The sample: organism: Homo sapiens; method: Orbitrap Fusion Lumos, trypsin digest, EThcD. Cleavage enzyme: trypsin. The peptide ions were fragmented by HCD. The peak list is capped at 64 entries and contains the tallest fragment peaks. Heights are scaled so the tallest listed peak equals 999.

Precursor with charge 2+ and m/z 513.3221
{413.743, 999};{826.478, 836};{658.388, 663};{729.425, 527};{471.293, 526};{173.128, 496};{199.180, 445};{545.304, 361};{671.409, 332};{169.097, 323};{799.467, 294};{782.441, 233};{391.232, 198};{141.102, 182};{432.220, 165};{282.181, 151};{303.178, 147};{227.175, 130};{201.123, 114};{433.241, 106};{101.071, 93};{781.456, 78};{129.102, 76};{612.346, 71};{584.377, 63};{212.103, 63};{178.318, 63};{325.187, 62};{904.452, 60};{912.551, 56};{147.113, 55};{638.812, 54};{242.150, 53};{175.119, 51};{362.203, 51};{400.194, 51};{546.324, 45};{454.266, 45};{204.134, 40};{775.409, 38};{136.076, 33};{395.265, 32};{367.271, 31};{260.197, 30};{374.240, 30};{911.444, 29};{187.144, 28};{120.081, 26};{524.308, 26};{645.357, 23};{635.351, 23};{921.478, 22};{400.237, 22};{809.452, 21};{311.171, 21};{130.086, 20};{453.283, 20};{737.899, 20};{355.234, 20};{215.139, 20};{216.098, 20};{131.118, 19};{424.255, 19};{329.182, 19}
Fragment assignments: {"147.11": "y1 +K", "260.20": "y2 +L", "374.24": "y3 +N", "471.29": "y4 +P", "584.38": "y5 +L", "671.41": "y6 +S", "799.47": "y7 +Q", "400.24": "y7 2+", "912.55": "y8 +L", "227.18": "b2 +LL", "355.23": "b3 +Q", "129.10": "y1-H2O", "130.09": "y1-NH3", "453.28": "y4-H2O", "454.27": "y4-NH3", "781.46": "y7-H2O", "782.44": "y7-NH3", "391.23": "y7-H2O 2+", "424.26": "b4-H2O", "199.18": "a2", "311.17": "int LQS-H2O", "325.19": "int LPN", "329.18": "int LQS", "101.07": "immonium Q"}
Hits:
- LLQSLPNLK | 99%
Mods: none
Elemental formula: C47H84N12O13
Theoretical neutral mass: 1024.6281 Da
Mass error: +1.5 ppm